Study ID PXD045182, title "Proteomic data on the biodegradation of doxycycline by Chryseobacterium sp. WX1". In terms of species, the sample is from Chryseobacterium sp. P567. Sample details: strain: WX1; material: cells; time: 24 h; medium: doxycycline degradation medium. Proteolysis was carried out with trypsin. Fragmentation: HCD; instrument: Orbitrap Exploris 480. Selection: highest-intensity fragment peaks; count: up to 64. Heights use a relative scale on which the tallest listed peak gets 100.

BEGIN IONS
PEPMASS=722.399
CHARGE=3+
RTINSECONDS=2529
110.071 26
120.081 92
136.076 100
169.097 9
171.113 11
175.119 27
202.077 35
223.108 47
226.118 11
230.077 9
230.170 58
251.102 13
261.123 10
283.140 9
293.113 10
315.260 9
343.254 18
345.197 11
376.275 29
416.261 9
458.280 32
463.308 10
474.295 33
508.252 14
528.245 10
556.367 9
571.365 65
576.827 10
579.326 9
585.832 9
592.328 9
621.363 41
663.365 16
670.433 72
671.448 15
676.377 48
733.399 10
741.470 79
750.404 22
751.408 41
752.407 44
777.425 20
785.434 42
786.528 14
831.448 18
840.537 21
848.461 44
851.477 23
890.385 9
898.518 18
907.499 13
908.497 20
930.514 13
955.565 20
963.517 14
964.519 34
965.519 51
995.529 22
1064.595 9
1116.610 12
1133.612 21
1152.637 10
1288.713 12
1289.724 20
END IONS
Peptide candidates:
  (tmt)-DILVAVDNTFATPYIQR 50%
  (tmt)-DILVAVDNTFATPYLQR 50%
Mass alone cannot separate the I and L versions.
Observed mass: 2164.175 Da
Explained peaks (best match):
  136.076 immonium Y
  120.081 immonium F
  741.470 b5
  670.433 b4
  571.365 b3
  230.170 intact tag
  676.377 y5
  848.461 y7
  458.280 b2
  175.119 y1
  995.529 y8
  840.537 b6
  955.565 b7
  777.425 y6
  345.197 b1
  171.113 internal VA
  1152.637 b9-H2O
  261.123 internal PY
  416.261 y3
  579.326 y4
  230.077 internal DN